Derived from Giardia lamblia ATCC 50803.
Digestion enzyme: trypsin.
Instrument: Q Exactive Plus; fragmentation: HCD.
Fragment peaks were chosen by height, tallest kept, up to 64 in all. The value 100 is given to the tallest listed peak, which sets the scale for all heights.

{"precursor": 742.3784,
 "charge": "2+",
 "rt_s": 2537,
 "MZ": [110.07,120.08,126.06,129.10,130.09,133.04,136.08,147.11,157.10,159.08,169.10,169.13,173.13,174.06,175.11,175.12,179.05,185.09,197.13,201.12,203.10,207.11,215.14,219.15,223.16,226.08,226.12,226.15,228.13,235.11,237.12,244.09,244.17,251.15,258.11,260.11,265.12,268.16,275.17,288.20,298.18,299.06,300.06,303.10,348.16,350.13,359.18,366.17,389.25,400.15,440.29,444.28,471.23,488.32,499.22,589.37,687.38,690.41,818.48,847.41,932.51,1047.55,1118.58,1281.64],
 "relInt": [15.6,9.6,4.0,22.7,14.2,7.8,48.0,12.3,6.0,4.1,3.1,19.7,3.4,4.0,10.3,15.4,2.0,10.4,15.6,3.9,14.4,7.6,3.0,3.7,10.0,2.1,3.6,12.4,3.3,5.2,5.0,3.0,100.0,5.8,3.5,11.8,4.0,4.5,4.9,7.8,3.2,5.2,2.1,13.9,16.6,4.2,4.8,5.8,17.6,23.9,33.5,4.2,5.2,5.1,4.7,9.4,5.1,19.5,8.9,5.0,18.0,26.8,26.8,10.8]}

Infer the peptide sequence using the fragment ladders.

Precursor m/z 742.3784 at 2+ works out to 1482.742 Da neutral mass.

y series, read from the C-terminus, starting from water plus a proton (19.018):
y1 175.12: +156.10 = R
y2 288.20: +113.08 = L/I
y3 389.25: +101.05 = T
y4 488.32: +99.07 = V
y5 589.37: +101.05 = T
y6 690.41: +101.04 = T
y7 818.48: +128.07 = Q
y8 932.51: +114.03 = N
y9 1047.55: +115.04 = D
y10 1118.58: +71.03 = A
y11 1281.64: +163.06 = Y
From the final y ion to the whole peptide (MH+): 202.11 = possibly T + T

Series: b; read from: N-terminus; start: a proton (1.007):
b2 203.10: +202.09 = possibly A + M, or T + T
b3 366.17: +163.07 = Y

The steps fix [gap 202.09]YADNQTTVTLR, where a mass stands for residues that they leave open. Read L as L or I.

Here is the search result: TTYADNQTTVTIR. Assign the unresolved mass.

TT accounts for the 202.09 gap (calc. 202.095).
Total: 1482.731 Da calculated, 1482.742 Da from the precursor.

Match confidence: 0.90
Peak assignments:
* 136.08 = imm(Y)
* 1118.58 = y10+
* 1047.55 = y9+
* 690.41 = y6+
* 932.51 = y8+
* 389.25 = y3+
* 348.16 = b3-H2O+
* 175.12 = y1+
* 203.10 = b2+
* 1281.64 = y11+
* 185.09 = b2-H2O+
* 175.11 = a2+
* 589.37 = y5+
* 818.48 = y7+
* 288.20 = y2+
* 366.17 = b3+
* 488.32 = y4+
* 350.13 = internal-YAD